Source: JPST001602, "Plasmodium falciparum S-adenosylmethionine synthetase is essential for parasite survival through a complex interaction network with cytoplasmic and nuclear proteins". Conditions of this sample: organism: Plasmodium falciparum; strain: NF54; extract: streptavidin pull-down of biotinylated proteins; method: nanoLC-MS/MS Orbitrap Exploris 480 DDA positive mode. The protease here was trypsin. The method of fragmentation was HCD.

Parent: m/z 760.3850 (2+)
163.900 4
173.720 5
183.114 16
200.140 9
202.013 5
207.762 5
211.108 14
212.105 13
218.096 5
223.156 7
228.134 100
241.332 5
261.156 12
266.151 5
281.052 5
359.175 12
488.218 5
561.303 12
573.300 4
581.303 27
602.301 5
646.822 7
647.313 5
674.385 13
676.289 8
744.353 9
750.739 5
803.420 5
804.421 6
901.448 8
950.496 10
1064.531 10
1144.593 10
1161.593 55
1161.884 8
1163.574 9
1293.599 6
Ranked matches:
  LNMPNFELGKDNK | secure
Calculated monoisotopic mass: 1518.7501 Da | Error: +3.5 ppm | Matched intensity: 70% | Cleavages seen: 9 of 12
Identified fragments:
163.900 4 unknown
173.720 5 unknown
183.114 16 unknown
200.140 9 a2+
202.013 5 unknown
207.762 5 unknown
211.108 14 b2-NH3+
212.105 13 int PN
218.096 5 unknown
223.156 7 unknown
228.134 100 b2+
241.332 5 unknown
261.156 12 y2+
266.151 5 unknown
281.052 5 unknown
359.175 12 b3+
488.218 5 int PNFE
561.303 12 y5+
573.300 4 unknown
581.303 27 y10++
602.301 5 unknown
646.822 7 y11++
647.313 5 unknown
674.385 13 y6+
676.289 8 unknown
744.353 9 unknown
750.739 5 unknown
803.420 5 y7+
804.421 6 unknown
901.448 8 unknown
950.496 10 y8+
1064.531 10 y9+
1144.593 10 b10+
1161.593 55 y10+
1161.884 8 unknown
1163.574 9 unknown
1293.599 6 unknown